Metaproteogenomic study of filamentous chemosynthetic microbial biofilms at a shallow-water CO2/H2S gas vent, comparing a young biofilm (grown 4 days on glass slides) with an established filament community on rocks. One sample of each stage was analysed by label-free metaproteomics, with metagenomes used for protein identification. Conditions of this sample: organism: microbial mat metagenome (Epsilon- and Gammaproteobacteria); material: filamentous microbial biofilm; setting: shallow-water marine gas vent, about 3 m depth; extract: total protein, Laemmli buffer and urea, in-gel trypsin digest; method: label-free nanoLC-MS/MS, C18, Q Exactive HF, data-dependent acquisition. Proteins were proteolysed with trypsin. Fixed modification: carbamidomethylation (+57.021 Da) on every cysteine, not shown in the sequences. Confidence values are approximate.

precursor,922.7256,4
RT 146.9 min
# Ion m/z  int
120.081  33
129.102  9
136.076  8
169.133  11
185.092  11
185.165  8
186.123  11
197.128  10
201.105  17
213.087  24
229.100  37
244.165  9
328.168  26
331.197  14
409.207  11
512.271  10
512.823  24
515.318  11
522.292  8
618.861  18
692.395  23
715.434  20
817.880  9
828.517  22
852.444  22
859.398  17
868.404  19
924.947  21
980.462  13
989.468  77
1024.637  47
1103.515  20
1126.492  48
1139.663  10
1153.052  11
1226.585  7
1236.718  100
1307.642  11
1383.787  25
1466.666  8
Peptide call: NVQTGHTLCDPDKPATLEPMVFPDPVISIAVTPK, 90%
Chemical formula: C164H263N41O51S2
Precursor mass error: +1.2 ppm
Bond coverage: 15 of 33
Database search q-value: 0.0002
Measured neutral mass: 3686.873 Da
What each peak is: {"y12": 1236.72, "b18²⁺": 989.47, "b10": 1126.49, "y10": 1024.64, "int PM": 229.10, "imm(F)": 120.08, "int PMV": 328.17, "y13": 1383.79, "int DP": 213.09, "y10²⁺": 512.82, "y13²⁺": 692.40, "y8": 828.52, "b17²⁺": 924.95, "b20²⁺": 1103.52, "y7": 715.43, "b16²⁺": 868.40, "y12²⁺": 618.86, "b16-H2O²⁺": 859.40, "int PM-CO": 201.11, "b18-H2O²⁺": 980.46, "a2": 186.12, "y5": 515.32, "int DP-CO": 185.09, "int PV-CO": 169.13, "int PDPV": 409.21, "b21²⁺": 1153.05, "int PATLE": 512.27, "int PV": 197.13, "y11": 1139.66, "y2": 244.17, "b15²⁺": 817.88, "y1-H2O": 129.10, "b13": 1466.67, "int PDPVI": 522.29, "b22²⁺": 1226.59}